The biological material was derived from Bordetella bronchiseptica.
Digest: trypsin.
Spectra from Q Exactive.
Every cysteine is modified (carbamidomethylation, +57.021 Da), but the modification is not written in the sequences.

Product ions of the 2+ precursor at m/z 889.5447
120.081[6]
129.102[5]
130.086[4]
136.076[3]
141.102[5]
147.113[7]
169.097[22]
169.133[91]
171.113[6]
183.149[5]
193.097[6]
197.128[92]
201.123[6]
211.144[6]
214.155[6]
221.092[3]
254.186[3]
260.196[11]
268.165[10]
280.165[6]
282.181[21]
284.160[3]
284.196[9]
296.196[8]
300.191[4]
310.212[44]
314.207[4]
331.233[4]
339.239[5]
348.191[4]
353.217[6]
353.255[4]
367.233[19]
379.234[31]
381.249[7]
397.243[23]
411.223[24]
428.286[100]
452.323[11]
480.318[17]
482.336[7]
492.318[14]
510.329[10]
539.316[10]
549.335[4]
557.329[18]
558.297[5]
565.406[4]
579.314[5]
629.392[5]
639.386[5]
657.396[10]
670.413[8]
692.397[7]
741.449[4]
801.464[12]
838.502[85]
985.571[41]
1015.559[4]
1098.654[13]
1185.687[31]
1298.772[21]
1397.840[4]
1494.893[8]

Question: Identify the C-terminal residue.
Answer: Lysine, K.

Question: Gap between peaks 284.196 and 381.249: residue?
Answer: A residue mass of 97.053, that of proline (P), matches the observed gap of 97.053.

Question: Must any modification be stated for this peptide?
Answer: Nope.

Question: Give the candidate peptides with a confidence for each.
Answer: LGIPVLSLFPAIEPALK
ID confidence: 0.99
Next best: n/a

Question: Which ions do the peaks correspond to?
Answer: 120.081: imm(F), 129.102: y1-H2O, 130.086: y1-NH3, 141.102: int(PA-CO), 147.113: y1, 169.097: int(PA), 169.133: int(PV-CO), 171.113: b2, 183.149: int(IP-CO), 197.128: int(PV), 201.123: int(LS), 211.144: int(IP), 260.196: y2, 268.165: int(GIP), 282.181: int(PAI), 284.196: b3, 300.191: int(VLS), 310.212: int(IPV), 314.207: y3-NH3, 331.233: y3, 348.191: int(SLF), 353.255: a4, 367.233: int(GIPV), 381.249: b4, 397.243: int(PVLS), 411.223: int(PAIE), 428.286: y4, 452.323: a5, 480.318: b5, 510.329: int(PVLSL), 539.316: y5-H2O, 557.329: y5, 579.314: int(PAIEPA), 657.396: int(PVLSLF), 670.413: y6, 741.449: y7, 838.502: y8, 985.571: y9, 1098.654: y10, 1185.687: y11, 1298.772: y12, 1397.840: y13, 1494.893: y14